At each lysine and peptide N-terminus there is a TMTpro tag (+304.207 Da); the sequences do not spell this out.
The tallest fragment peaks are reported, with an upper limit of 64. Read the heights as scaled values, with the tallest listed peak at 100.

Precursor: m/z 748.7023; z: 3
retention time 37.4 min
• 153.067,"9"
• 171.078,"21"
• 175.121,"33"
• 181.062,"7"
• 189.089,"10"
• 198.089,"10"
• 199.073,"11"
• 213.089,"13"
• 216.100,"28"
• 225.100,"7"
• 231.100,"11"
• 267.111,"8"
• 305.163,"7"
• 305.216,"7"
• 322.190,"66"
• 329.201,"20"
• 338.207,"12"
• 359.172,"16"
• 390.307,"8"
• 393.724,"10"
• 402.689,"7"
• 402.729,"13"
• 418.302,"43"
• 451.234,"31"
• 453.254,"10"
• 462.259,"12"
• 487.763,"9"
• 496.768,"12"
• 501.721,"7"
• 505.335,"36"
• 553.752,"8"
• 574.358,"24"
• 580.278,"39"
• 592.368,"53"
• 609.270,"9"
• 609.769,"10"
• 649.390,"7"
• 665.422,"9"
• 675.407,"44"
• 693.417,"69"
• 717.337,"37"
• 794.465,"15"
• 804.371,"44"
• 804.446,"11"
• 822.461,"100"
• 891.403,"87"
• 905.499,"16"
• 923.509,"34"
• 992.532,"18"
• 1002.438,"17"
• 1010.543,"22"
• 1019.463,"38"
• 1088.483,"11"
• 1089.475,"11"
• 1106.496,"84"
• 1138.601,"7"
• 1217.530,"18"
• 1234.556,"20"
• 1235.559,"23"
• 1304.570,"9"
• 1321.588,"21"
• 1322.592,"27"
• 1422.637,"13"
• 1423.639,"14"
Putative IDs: {"LSSTETSQSQSSHEEFR": "99%"}
Formula: C86[13C]7H147N25[15N]2O37; Calculated monoisotopic mass: 2243.0627 Da; Intensity explained: 91%; Bonds covered: 16 of 16; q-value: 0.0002; Protein match: Connector enhancer of kinase suppressor of ras 2 (Cnksr2, Q80YA9)
Fragment ions:
int ST-H2O: 171.078
y1: 175.121
int ST: 189.089
int SQ-H2O: 198.089
int TE-H2O: 213.089
int SQ: 216.100
int SH: 225.100
int TE: 231.100
int HE: 267.111
y2-NH3: 305.163
cleaved tag: 305.216
y2: 322.190
y5 2+: 359.172
a1: 390.307
y6 2+: 402.689
b1: 418.302
y3: 451.234
y8-NH3 2+: 501.721
b2: 505.335
y9 2+: 553.752
b3-H2O: 574.358
y4: 580.278
b3: 592.368
y10-NH3 2+: 609.270
y10-NH3 2+ isotope: 609.769
a4: 665.422
b4-H2O: 675.407
b4: 693.417
y5: 717.337
a5: 794.465
y6: 804.371
b5-H2O: 804.446
b5: 822.461
y7: 891.403
b6-H2O: 905.499
b6: 923.509
b7-H2O: 992.532
y8-NH3: 1002.438
b7: 1010.543
y8: 1019.463
y9-H2O: 1088.483
y9-NH3: 1089.475
y9: 1106.496
b8: 1138.601
y10-NH3: 1217.530
y10: 1234.556
y10 isotope: 1235.559
y11-NH3: 1304.570
y11: 1321.588
y11 isotope: 1322.592
y12: 1422.637
y12 isotope: 1423.639

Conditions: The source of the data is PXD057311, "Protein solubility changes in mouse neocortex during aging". Organism: Mus musculus. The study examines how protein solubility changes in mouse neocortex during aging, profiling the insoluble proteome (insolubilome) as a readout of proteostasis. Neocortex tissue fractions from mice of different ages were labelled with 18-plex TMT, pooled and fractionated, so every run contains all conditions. Recorded for this sample: run type: fraction series; material: neocortex; fraction: basic pH fraction 42. Digestion was done with trypsin. The mass spectrometer used was Orbitrap Exploris 480, with HCD as the fragmentation method.